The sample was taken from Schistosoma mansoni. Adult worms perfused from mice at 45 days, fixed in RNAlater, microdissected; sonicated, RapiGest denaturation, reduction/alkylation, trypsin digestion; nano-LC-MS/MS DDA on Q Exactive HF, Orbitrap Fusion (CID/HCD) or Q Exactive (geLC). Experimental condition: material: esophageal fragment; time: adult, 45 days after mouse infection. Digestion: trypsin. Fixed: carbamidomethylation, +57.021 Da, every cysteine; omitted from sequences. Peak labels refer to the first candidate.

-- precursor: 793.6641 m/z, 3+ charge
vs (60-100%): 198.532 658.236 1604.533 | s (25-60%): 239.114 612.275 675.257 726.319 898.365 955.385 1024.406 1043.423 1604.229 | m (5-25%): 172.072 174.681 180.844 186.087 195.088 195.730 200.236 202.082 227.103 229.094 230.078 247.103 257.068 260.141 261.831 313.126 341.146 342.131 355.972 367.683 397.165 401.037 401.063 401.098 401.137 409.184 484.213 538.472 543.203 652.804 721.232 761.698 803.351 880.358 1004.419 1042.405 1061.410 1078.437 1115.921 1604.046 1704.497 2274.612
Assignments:
int. NG: 172.072
int. GQ: 186.087
int. SN: 202.082
int. PE: 227.103
y2-H2O: 229.094
y2-NH3: 230.078
b2: 239.114
y2: 247.103
int. MK: 260.141
int. PED: 342.131
b4-H2O: 409.184
b5: 484.213
int. PEDSN: 543.203
b6: 612.275
y6-NH3: 658.236
y6: 675.257
b7: 726.319
y7: 803.351
b9-H2O: 880.358
b9: 898.365
b10: 955.385
b11-H2O: 1024.406
b11: 1042.405
y10-NH3: 1061.410
y10: 1078.437
Match: HTSTGQNGDGSTGTGSMKPEDSNN
Confidence: 90%
PTMs: none; Chemical formula: C90H143N31O43S; Explained intensity: 52%; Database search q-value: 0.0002; Protein match: Polyadenylate-binding protein (G4VQ61); Protein positions: 703-726; Protein's organism: Schistosoma mansoni